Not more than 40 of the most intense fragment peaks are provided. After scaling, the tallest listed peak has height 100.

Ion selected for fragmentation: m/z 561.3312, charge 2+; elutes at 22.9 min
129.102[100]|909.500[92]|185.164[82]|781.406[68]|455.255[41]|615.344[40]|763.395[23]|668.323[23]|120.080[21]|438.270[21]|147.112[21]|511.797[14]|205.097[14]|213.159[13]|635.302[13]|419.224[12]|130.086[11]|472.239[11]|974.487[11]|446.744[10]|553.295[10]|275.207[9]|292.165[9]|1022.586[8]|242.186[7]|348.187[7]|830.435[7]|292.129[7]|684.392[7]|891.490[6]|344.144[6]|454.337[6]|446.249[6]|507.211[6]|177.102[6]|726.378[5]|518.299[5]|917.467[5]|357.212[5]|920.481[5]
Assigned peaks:
147.11	y1
275.21	y2
438.27	y3
553.30	y4
668.32	y5
781.41	y6
909.50	y7
455.26	y7^2
1022.59	y8
511.80	y8^2
213.16	b2
454.34	b4
684.39	b6
129.10	y1-18
130.09	y1-17
763.40	y6-18
891.49	y7-18
446.25	y7-18^2
446.74	y7-17^2
830.44	b7-17
185.16	a2
242.19	internal-IK
292.17	internal-YK
344.14	internal-IDD
357.21	internal-KID
472.24	internal-KIDD
507.21	internal-IDDY
Sequences that fit:
1. VIKIDDYKK	99%
Mods: none
Molecular formula: C52H88N12O15
Theoretical neutral mass: 1120.6492 Da
Precursor mass error: -1.2 ppm
Intensity explained: 81%
Backbone bonds with an ion: 8 of 8
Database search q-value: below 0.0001
Organism: Flavobacterium johnsoniae
Order not shown by the fragments: none

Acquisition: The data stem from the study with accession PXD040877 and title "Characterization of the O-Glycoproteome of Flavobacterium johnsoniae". The biological material was derived from Flavobacterium johnsoniae UW101. Conditions of this sample: strain: UW101; extract: SDS-PAGE gel bands, trypsin digest. Proteins were cut into peptides with trypsin. What were the spectra measured on? Orbitrap Fusion Lumos.